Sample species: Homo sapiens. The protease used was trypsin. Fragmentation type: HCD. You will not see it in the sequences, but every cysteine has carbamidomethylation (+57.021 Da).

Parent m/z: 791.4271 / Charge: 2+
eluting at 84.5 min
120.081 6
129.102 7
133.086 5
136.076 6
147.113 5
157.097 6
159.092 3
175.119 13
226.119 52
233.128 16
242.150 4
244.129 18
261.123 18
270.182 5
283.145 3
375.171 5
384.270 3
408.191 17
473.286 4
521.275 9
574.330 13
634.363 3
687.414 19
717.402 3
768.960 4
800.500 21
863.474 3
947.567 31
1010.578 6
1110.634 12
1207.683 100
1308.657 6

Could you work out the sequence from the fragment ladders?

The precursor at m/z 791.4271 with charge 2+ has a neutral mass of 1580.840 Da.

From the C-terminus, the y series, with water plus one proton (19.018) as its origin:
y1 175.119: +156.101 = R
y(n) 473.286: +298.167 = an open gap
y(n) 574.330: +101.044 = T
y(n) 687.414: +113.084 = L/I
y(n) 800.500: +113.086 = L/I
y(n) 947.567: +147.067 = F
y(n) 1110.634: +163.067 = Y
y(n) 1207.683: +97.049 = P
Step from the last y ion to MH+: 374.16 = an open gap

b ladder from the N-terminus, baseline proton = 1.007:
b2 244.129: +243.122 = perhaps D + K, or R + S (order unknown)
b3 375.171: +131.042 = M
b(n) 1308.657: +933.486 = an open gap
(MH+ - H2O) less the final b ion: 255.18 = perhaps R + V (order unknown)

Joining the ladders at b 1308.657 and y 473.286: 199.09 = perhaps A + Q (order unknown)
Joining the ladders at b 1308.657 and y 175.119: 99.08 = V

These steps get as far as (243.122 Da)MPYFLLT(199.09 Da)VR, leaving the gaps open. Any L could be I.

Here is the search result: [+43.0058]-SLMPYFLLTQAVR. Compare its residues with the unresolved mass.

Gap 243.122 -> [+43.0058]-SL (243.122)
Gap 199.09 -> QA (199.096)
The whole peptide comes to 1580.838 Da, against 1580.840 measured.

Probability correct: 99%
Ions assigned: 175.12 = y1, 473.29 = y4, 574.33 = y5, 687.41 = y6, 800.50 = y7, 947.57 = y8, 1110.63 = y9, 1207.68 = y10, 244.13 = b2, 375.17 = b3, 1308.66 = b11, 717.40 = y12-H2O^2, 226.12 = b2-H2O, 233.13 = internal PY-CO, 261.12 = internal PY, 408.19 = internal PYF, 521.28 = internal PYFL, 634.36 = internal PYFLL, 120.08 = Imm-F, 136.08 = Imm-Y